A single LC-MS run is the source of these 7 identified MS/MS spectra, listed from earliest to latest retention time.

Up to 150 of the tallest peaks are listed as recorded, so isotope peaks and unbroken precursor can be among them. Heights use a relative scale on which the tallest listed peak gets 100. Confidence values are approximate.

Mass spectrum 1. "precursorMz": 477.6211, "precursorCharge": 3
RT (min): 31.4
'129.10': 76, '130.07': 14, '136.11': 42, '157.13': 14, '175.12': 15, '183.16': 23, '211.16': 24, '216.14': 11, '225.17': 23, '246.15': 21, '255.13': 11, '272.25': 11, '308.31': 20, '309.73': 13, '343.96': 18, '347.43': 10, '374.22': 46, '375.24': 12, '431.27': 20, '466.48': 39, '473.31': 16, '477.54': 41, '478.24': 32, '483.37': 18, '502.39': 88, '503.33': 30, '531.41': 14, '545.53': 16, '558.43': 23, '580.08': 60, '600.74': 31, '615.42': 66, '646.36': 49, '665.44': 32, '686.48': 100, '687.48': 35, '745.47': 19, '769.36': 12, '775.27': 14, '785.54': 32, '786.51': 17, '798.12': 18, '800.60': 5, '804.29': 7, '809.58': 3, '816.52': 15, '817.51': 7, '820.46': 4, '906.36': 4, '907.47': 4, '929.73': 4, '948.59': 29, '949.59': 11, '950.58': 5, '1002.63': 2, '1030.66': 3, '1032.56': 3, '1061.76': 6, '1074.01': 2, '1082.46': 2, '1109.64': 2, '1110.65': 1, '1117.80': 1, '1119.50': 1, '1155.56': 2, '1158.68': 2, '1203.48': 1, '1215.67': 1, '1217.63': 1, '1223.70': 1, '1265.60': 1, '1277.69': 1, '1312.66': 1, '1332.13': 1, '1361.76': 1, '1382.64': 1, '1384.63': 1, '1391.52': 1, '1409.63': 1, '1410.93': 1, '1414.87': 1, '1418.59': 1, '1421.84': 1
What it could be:
  [Gln->pyro-Glu]-QPPVGIAVALARQK (prob. 90%)
Interpreted peaks: 129.10 y1-H2O+ | 216.14 y3++ | 308.31 y5++ | 343.96 y6++ | 431.27 y3+ | 502.39 y4+ | 503.33 y4+ iso1 | 558.43 b6-NH3+ | 615.42 y5+ | 646.36 b7+ | 686.48 y6+ | 687.48 y6+ iso1 | 745.47 b8+ | 785.54 y7+ | 786.51 y7+ iso1 | 816.52 b9+ | 817.51 b9+ iso1 | 929.73 b10+

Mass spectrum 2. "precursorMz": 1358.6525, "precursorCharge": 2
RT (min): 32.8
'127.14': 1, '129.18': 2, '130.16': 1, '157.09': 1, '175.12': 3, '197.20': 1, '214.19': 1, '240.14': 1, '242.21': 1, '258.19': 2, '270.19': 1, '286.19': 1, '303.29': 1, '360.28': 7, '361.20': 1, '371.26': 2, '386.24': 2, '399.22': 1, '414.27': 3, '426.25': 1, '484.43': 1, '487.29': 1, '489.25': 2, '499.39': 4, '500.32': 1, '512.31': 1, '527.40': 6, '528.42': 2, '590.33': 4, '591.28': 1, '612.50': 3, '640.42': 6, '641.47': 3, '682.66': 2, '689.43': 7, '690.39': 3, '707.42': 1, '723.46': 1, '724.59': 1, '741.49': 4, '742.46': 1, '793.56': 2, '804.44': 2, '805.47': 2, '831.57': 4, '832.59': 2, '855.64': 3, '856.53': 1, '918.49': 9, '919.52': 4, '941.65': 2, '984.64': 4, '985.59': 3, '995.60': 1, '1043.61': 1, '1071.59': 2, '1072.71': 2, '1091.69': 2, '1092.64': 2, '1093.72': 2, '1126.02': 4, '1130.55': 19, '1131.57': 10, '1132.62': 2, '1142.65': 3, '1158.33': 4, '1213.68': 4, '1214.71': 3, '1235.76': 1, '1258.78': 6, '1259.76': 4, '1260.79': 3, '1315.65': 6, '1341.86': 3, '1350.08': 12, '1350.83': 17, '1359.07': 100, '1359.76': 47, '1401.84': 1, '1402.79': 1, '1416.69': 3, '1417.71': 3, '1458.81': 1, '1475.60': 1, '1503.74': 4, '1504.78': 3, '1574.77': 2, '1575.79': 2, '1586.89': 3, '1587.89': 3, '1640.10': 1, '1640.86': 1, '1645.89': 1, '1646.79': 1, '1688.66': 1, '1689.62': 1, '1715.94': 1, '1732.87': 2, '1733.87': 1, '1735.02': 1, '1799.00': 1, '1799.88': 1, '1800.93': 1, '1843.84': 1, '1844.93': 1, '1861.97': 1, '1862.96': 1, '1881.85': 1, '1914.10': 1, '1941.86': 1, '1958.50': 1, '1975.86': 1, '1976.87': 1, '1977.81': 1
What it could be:
  KEGVILTNESAASTGQPDNDVTEGQR (prob. 99%)
Interpreted peaks: 157.09 y1-H2O+ | 175.12 y1+ | 240.14 b2-H2O+ | 258.19 b2+ | 286.19 y2-NH3+ | 303.29 y2+ | 360.28 y3+ | 361.20 y3+ iso1 | 386.24 a4+ | 414.27 b4+ | 489.25 y4+ | 499.39 a5+ | 527.40 b5+ | 528.42 b5+ iso1 | 590.33 y5+ | 591.28 y5+ iso1 | 612.50 a6+ | 640.42 b6+ | 641.47 b6+ iso1 | 689.43 y6+ | 690.39 y6+ iso1 | 723.46 b7-H2O+ | 724.59 b7-NH3+ | 741.49 b7+ | 742.46 b7+ iso1 | 804.44 y7+ | 855.64 b8+ | 856.53 b8+ iso1 | 918.49 y8+ | 919.52 y8+ iso1 | 984.64 b9+ | 985.59 b9+ iso1 | 1043.61 a10+ | 1071.59 b10+ | 1072.71 b10+ iso1 | 1130.55 y10+ | 1131.57 y10+ iso1 | 1142.65 b11+ | 1213.68 b12+ | 1214.71 b12+ iso1 | 1258.78 y11+ | 1259.76 y11+ iso1 | 1315.65 y12+ | 1350.08 precursor-H2O++ | 1401.84 b14+ | 1402.79 b14+ iso1 | 1416.69 y13+ | 1417.71 y13+ iso1 | 1458.81 b15+ | 1503.74 y14+ | 1504.78 y14+ iso1 | 1574.77 y15+ | 1575.79 y15+ iso1 | 1586.89 b16+ | 1587.89 b16+ iso1 | 1645.89 y16+ | 1646.79 y16+ iso1 | 1732.87 y17+ | 1733.87 y17+ iso1 | 1799.00 b18+ | 1843.84 y18-H2O+ | 1844.93 y18-NH3+ | 1861.97 y18+ | 1862.96 y18+ iso1 | 1975.86 y19+ | 1976.87 y19+ iso1

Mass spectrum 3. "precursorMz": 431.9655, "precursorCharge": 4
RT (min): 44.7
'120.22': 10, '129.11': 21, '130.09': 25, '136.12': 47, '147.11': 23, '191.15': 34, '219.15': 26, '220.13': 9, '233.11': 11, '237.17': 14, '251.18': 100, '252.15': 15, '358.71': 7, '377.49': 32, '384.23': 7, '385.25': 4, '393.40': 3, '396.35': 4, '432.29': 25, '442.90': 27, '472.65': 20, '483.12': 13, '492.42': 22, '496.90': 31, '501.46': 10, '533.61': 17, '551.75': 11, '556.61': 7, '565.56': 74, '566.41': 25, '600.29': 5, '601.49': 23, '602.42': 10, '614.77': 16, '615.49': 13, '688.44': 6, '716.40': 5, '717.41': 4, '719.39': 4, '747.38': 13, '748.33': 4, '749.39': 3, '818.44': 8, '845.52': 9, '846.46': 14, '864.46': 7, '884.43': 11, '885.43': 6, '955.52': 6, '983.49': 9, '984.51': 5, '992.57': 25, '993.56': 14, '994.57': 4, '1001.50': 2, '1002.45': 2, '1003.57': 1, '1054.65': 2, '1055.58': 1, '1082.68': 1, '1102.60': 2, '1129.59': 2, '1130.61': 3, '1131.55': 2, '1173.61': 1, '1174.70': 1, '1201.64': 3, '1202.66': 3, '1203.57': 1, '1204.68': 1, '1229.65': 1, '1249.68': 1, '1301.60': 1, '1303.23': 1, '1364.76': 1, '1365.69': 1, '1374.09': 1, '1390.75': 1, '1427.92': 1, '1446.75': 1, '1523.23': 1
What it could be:
  DYAFVHFEDRGAAVK (prob. 99%)
Interpreted peaks: 120.22 F immonium | 129.11 y1-H2O+ | 130.09 y1-NH3+ | 136.12 Y immonium | 147.11 y1+ | 251.18 a2+ | 358.71 y7++ | 377.49 y10+++ | 483.12 y13+++ | 496.90 y9++ | 565.56 y10++ | 601.49 y6+ | 602.42 y6+ iso1 | 614.77 y11++ | 688.44 y12++ | 716.40 y7+ | 845.52 y8+ | 992.57 y9+ | 993.56 y9+ iso1 | 1129.59 y10+ | 1446.75 y13+

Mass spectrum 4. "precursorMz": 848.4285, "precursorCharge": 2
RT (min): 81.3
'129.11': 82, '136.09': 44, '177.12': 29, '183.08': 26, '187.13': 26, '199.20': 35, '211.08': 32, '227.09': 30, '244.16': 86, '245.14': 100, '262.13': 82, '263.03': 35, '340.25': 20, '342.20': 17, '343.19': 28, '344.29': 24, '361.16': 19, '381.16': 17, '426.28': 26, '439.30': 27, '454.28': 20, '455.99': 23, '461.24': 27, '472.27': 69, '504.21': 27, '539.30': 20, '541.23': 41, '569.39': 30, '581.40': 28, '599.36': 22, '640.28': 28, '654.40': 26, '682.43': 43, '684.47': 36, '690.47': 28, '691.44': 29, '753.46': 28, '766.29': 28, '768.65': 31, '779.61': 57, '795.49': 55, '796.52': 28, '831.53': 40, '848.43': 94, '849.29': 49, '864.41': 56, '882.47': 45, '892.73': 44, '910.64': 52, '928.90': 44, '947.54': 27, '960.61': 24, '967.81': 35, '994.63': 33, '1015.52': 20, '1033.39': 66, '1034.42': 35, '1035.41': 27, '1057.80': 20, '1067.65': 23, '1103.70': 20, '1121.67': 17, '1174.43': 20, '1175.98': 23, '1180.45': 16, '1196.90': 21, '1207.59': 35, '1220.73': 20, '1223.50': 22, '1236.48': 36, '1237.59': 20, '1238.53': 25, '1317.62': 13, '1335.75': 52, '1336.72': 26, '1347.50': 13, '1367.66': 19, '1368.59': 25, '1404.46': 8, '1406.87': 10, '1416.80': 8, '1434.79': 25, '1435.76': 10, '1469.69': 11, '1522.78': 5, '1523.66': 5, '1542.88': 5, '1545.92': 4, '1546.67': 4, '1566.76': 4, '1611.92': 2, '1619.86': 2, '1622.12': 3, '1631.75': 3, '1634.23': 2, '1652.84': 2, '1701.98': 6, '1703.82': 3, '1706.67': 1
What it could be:
  ITKEPIIDYFDVQD (prob. 99%)
Interpreted peaks: 136.09 Y immonium | 187.13 a2+ | 245.14 y2-NH3+ | 262.13 y2+ | 343.19 b3+ or y3-H2O+ | 361.16 y3+ | 454.28 b4-H2O+ | 455.99 b8++ | 472.27 b4+ | 569.39 b5+ | 654.40 a6+ | 682.43 b6+ | 795.49 b7+ | 796.52 b7+ iso1 | 910.64 b8+ | 1220.73 b10+ | 1317.62 b11-H2O+ | 1335.75 b11+ | 1336.72 b11+ iso1 | 1416.80 b12-H2O+ | 1434.79 b12+ | 1435.76 b12+ iso1 | 1545.92 b13-NH3+

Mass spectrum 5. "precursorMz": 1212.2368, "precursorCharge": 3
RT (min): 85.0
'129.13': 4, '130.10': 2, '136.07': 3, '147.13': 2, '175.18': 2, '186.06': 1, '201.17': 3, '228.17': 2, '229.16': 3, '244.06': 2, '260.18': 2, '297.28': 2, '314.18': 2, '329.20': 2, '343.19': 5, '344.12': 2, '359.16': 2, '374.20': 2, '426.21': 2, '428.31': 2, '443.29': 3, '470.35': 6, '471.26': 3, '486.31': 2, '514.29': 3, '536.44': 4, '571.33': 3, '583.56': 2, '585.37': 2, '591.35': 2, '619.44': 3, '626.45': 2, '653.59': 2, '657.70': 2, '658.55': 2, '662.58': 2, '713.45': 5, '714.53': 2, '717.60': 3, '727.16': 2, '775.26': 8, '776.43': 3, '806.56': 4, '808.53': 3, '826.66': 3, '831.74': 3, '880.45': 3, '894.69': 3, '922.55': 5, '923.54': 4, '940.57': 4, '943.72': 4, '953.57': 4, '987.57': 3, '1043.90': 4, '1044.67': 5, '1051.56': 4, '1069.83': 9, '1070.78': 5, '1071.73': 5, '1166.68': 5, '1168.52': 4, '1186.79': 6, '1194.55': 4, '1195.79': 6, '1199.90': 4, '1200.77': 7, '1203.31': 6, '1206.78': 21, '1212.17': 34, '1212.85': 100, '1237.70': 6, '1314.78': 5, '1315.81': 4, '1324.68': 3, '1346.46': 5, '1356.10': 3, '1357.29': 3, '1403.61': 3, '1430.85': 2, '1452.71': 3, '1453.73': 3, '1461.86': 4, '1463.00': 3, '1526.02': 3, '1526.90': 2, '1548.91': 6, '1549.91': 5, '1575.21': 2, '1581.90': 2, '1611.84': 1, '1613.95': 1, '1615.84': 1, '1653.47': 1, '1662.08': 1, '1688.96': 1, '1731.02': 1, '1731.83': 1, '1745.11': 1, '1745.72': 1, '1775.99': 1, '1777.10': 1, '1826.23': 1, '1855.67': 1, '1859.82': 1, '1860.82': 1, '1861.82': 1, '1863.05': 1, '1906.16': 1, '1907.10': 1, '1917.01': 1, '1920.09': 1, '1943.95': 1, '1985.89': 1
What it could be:
  KGQEAGGFFEDASQYDENLSFQDMNLSRPLLK (prob. 99%)
Interpreted peaks: 136.07 Y immonium | 147.13 y1+ | 186.06 b2+ | 260.18 y2+ | 297.28 b3-NH3+ | 314.18 b3+ | 443.29 b4+ | 470.35 y4+ | 486.31 a5+ | 514.29 b5+ | 536.44 y9++ | 571.33 b6+ | 619.44 b12++ | 626.45 y5+ | 713.45 y6+ | 714.53 y6+ iso1 | 727.16 b14++ | 775.26 y13++ | 826.66 y7+ | 831.74 y14++ | 922.55 b9+ | 923.54 b9+ iso1 | 940.57 y8+ | 987.57 b18++ | 1043.90 b19++ | 1051.56 b10+ | 1071.73 y9+ | 1166.68 b11+ | 1186.79 y10+ | 1199.90 y20++ | 1237.70 b12+ | 1314.78 y11+ | 1315.81 y11+ iso1 | 1324.68 b13+ | 1357.29 y23++ | 1430.85 y24++ | 1452.71 b14+ | 1453.73 b14+ iso1 | 1461.86 y12+ | 1463.00 y12+ iso1 | 1548.91 y13+ | 1549.91 y13+ iso1 | 1615.84 b15+ | 1662.08 y14+ | 1775.99 y15+ | 1777.10 y15+ iso1 | 1859.82 b17+ | 1860.82 b17+ iso1

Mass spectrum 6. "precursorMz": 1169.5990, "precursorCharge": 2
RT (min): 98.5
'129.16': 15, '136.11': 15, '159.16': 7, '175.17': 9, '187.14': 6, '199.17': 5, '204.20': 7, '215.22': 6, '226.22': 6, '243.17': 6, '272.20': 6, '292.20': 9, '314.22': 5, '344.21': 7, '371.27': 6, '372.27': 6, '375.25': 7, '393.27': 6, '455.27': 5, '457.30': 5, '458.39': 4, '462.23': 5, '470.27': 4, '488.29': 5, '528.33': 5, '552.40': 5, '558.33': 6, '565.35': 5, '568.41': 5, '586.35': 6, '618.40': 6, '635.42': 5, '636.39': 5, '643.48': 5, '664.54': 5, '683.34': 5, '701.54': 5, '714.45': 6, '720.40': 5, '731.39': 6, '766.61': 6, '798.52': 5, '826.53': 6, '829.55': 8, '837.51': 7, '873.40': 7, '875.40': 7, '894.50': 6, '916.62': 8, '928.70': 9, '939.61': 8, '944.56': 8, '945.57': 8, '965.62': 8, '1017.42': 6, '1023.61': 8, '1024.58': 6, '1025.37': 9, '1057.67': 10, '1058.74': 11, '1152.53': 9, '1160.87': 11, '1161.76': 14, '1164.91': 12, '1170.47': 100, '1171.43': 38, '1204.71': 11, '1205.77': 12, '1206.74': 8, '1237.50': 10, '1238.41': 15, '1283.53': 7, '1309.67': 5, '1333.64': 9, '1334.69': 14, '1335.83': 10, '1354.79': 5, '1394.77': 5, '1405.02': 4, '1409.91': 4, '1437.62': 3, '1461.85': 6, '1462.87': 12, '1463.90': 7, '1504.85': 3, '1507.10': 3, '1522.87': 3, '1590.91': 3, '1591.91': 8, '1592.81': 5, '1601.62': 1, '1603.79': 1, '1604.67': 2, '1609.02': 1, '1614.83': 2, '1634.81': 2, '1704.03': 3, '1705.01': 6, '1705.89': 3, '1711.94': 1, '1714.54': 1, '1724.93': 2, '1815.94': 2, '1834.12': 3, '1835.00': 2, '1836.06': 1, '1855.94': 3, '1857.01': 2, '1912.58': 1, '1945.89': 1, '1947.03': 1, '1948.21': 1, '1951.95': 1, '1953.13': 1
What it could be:
  YQTLELEKEFLFNMYLTR (prob. 99%)
Interpreted peaks: 175.17 y1+ | 292.20 b2+ | 375.25 b3-H2O+ | 393.27 b3+ | 488.29 b4-H2O+ | 552.40 y4+ | 635.42 b5+ | 683.34 y5+ | 944.56 y7+ | 1057.67 y8+ | 1160.87 precursor-H2O++ | 1204.71 y9+ | 1333.64 y10+ | 1394.77 b11+ | 1461.85 y11+ | 1590.91 y12+ | 1704.03 y13+ | 1815.94 y14-NH3+ | 1945.89 y15+ | 1947.03 y15+ iso1

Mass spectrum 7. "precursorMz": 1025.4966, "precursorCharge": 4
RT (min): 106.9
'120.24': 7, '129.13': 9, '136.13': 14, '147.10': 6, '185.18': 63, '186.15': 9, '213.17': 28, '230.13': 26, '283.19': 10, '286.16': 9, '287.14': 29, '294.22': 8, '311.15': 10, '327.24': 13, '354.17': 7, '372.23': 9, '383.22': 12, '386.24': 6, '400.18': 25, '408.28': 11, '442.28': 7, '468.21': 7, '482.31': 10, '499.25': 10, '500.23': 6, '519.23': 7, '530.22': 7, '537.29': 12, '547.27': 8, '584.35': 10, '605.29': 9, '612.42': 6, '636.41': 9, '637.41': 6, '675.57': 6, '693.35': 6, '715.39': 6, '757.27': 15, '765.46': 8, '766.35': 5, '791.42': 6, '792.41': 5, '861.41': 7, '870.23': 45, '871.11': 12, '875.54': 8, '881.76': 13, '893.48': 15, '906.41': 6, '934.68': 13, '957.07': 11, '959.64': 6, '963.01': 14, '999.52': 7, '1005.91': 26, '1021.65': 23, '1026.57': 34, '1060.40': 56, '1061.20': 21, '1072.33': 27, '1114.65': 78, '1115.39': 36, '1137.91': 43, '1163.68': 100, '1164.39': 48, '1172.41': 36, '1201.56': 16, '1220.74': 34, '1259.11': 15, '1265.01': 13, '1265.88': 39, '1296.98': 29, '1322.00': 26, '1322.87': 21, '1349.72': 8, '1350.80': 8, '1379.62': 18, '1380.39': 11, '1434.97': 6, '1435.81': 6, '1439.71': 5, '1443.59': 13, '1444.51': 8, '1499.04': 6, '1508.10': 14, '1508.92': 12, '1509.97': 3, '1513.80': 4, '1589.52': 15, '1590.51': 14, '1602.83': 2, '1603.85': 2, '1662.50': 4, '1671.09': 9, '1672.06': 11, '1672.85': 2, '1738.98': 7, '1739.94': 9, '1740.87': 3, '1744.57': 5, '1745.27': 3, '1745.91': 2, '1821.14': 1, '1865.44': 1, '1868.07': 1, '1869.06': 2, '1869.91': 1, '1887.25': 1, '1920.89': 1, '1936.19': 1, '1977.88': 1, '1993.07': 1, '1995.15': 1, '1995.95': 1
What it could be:
  VINDGLFYYEQDLWAEKFEPEYSQIKQEVENFK (prob. 99%)
Interpreted peaks: 120.24 F immonium | 129.13 y1-H2O+ | 136.13 Y immonium | 147.10 y1+ | 185.18 a2+ | 213.17 b2+ | 294.22 y2+ | 327.24 b3+ | 383.22 y6++ | 408.28 y3+ | 442.28 b4+ | 482.31 b5-NH3+ | 499.25 b5+ | 519.23 y4-H2O+ | 537.29 y4+ | 584.35 a6+ | 612.42 b6+ | 636.41 y5+ | 675.57 y11++ | 765.46 y6+ | 870.23 y14++ | 881.76 y21+++ | 893.48 y7+ | 934.68 y15++ | 1005.91 y24+++ | 1021.65 y8+ | 1072.33 y17++ | 1114.65 y26+++ | 1172.41 y19++ | 1220.74 b20-H2O++ | 1265.01 y20++ | 1322.00 y21++ | 1349.72 y11+ | 1350.80 y11+ iso1 | 1379.62 y22++ | 1439.71 b12-H2O+ | 1443.59 y23++ | 1508.10 y24++ | 1589.52 y25++ | 1671.09 y26++ | 1738.98 y14+ | 1739.94 b14-NH3+ | 1740.87 b14-NH3+ iso1 | 1744.57 y27++

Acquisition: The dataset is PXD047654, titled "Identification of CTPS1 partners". This sample is of Homo sapiens origin. Sample details: strain: HEK293T; material: cells; extract: GFP-Trap immunoprecipitate, on-bead tryptic digest. For digestion, trypsin was used. Fragmentation was carried out by HCD, with Orbitrap Fusion as the instrument. Expect fragment mass errors of up to 0.5 m/z.